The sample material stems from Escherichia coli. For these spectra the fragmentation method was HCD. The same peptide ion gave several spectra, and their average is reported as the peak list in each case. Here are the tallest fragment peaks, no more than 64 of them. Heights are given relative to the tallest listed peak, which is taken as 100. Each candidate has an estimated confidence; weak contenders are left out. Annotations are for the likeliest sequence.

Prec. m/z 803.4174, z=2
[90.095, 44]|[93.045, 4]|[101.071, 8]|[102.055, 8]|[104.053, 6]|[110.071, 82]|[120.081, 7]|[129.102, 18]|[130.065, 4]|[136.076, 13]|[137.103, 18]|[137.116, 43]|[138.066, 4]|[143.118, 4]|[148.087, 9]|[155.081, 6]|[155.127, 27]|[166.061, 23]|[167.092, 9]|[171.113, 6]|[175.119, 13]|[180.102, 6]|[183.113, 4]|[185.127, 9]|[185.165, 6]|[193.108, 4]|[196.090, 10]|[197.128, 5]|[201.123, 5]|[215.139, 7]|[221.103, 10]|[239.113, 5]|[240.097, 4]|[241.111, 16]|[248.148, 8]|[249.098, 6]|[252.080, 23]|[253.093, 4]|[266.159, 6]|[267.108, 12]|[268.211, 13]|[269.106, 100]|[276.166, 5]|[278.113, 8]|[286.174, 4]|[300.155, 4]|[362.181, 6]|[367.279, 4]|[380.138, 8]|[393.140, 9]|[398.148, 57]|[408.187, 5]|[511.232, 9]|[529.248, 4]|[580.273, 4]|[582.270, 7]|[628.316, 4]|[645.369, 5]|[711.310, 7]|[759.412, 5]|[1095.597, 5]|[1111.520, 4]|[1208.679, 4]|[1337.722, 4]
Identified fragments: 155.127 y1, 268.211 y2, 367.279 y3, 645.369 y5, 759.412 y6, 1095.597 y9, 1208.679 y10, 1337.722 y11, 269.106 b2, 398.148 b3, 511.232 b4, 582.270 b5, 711.310 b6, 137.116 y1-H2O, 380.138 b3-H2O, 241.111 a2, 185.127 int LA, 239.113 int HE-CO, 248.148 int EK(+8)-H2O, 249.098 int HE-H2O, 266.159 int EK(+8), 267.108 int HE, 278.113 int NY, 393.140 int NYD, 529.248 int K(+8)NYD, 102.055 imm(E), 104.053 imm(M), 110.071 imm(H), 136.076 imm(Y)
Possible peptides:
1) MHELAEK(+8)NYDVIK(+8) (confidence 0.99)
Modifications: a heavy SILAC label on K7 and a heavy SILAC label on K13; Chemical formula: C58[13C]12H112N14[15N]4O22S; Theoretical neutral mass: 1604.8203 Da; Bond coverage: 10 of 12; Source protein: Threonine--tRNA ligase (thrS, P0A8M3)